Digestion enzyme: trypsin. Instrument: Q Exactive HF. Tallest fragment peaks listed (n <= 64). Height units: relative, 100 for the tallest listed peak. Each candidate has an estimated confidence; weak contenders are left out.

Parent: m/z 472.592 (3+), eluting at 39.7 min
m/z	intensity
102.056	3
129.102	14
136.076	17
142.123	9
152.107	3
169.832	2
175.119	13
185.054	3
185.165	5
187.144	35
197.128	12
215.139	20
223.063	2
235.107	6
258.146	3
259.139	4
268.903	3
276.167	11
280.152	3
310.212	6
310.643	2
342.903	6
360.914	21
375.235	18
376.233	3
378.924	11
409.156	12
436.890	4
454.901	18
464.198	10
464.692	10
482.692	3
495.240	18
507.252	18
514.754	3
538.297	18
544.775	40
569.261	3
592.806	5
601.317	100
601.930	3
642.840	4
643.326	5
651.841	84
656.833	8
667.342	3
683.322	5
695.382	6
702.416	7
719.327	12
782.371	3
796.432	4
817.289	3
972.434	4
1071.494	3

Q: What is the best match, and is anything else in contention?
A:
  ITLVNRPDSSGTR - high, 99%

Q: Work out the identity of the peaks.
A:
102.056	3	none
129.102	14	none
136.076	17	none
142.123	9	none
152.107	3	none
169.832	2	none
175.119	13	y1+
185.054	3	none
185.165	5	none
187.144	35	a2+
197.128	12	b2-H2O+
215.139	20	b2+
223.063	2	none
235.107	6	none
258.146	3	none
259.139	4	y2-NH3+
268.903	3	none
276.167	11	y2+
280.152	3	none
310.212	6	b3-H2O+
310.643	2	none
342.903	6	none
360.914	21	none
375.235	18	none
376.233	3	none
378.924	11	none
409.156	12	none
436.890	4	none
454.901	18	none
464.198	10	none
464.692	10	none
482.692	3	none
495.240	18	y9++
507.252	18	y5+
514.754	3	none
538.297	18	none
544.775	40	y10++
569.261	3	none
592.806	5	y11-NH3++
601.317	100	y11++
601.930	3	none
642.840	4	y12-H2O++
643.326	5	y12-NH3++
651.841	84	y12++
656.833	8	none
667.342	3	none
683.322	5	none
695.382	6	none
702.416	7	none
719.327	12	y7+
782.371	3	none
796.432	4	none
817.289	3	none
972.434	4	none
1071.494	3	none